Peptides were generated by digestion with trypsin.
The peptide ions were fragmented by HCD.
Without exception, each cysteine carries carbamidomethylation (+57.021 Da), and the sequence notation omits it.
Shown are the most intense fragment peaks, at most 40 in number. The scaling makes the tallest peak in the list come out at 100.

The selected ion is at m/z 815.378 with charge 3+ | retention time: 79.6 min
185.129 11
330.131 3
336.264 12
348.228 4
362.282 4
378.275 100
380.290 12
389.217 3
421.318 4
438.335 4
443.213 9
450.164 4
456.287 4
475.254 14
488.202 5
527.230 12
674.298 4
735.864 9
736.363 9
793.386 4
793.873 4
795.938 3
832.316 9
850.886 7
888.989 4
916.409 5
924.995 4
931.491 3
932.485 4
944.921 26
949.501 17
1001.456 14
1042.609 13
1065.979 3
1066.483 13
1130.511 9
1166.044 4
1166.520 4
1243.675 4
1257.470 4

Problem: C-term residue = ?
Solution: Arginine, symbol R.

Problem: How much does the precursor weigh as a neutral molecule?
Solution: A neutral mass of 2443.112 Da follows from (m/z − 1.00728) × 3.

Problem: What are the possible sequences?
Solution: IAEELGMDDFTASN(+0.98)GWLDRFR, probability 0.99

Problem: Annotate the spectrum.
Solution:
* 944.921 = y16++
* 949.501 = y7+
* 1001.456 = y17++
* 475.254 = y7++
* 185.129 = b2+
* 443.213 = b4+
* 1130.511 = y19++
* 736.363 = y12++ 13C
* 735.864 = y12++
* 850.886 = y14++
* 916.409 = y15++
* 1166.044 = y20++
* 932.485 = y7-NH3+
* 793.386 = y13++
* 1065.979 = y18++
* 931.491 = y7-H2O+
* 330.131 = int. AEE

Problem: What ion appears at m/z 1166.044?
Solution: Peak at m/z 1166.044, assigned y20++: the last 20 residues (AEELGMDDFTASNGWLDRFR), charge 2+.

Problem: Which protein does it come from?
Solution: Major centromere autoantigen B (CENPB, P07199), residues 107 to 127.